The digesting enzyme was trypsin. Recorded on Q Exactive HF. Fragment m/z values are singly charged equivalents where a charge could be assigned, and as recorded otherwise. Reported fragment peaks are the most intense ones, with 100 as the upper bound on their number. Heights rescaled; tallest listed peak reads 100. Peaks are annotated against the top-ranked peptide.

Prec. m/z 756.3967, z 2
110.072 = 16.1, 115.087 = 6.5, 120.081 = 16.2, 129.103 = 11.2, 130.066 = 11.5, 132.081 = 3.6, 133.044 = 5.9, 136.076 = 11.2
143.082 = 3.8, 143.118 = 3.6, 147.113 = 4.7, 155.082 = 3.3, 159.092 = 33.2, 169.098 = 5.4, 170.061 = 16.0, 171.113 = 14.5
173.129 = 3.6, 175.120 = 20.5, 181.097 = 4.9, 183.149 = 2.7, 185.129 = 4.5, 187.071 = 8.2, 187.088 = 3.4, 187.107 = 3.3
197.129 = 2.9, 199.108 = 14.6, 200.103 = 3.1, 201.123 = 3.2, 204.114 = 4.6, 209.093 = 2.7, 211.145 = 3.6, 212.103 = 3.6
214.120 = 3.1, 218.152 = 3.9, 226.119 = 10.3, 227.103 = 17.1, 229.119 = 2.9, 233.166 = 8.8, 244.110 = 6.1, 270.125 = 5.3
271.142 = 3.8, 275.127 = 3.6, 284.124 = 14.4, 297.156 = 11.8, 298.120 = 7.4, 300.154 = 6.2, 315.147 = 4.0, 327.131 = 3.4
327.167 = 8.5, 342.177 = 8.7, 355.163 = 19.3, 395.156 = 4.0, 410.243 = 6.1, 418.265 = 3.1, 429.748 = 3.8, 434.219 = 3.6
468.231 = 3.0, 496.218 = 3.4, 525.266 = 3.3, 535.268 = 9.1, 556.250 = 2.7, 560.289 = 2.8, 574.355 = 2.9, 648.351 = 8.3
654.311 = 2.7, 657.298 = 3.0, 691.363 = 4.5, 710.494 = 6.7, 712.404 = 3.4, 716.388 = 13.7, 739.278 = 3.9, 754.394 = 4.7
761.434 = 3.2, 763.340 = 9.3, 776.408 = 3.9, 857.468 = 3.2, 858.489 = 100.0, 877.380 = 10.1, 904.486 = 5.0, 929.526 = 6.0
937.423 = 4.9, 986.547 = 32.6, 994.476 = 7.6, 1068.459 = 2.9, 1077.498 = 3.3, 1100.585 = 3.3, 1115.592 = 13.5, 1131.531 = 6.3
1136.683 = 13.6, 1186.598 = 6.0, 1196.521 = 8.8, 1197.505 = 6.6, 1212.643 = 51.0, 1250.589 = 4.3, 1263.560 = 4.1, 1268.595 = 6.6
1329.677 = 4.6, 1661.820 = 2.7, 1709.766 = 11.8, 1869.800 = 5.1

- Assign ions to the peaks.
  y(1) (175.120); y(3) (434.219); y(4) (535.268); y(5) (648.351); y(6) (761.434); y(7) (858.489); y(7)^2 (429.748); y(8) (929.526); y(9) (986.547); y(10) (1115.592); y(11) (1212.643); b(2) (171.113); b(3) (300.154); b(7) (654.311); a(2) (143.118); internal-GAP (226.119); internal-GEP (284.124); internal-PEGA (355.163)

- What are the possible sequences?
  LGEPEGAPLLTMQR, confident, 99%

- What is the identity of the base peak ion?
  The ion y(7) gives the peak at m/z 858.489; it corresponds to the last 7 residues (PLLTMQR), charge 1+.

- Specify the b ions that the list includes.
  b2, b3 and b7.

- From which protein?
  HTH-type transcriptional repressor YvoA (yvoA1, A0ABY3YVQ9), residues 212 to 225.

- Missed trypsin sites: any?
  None present.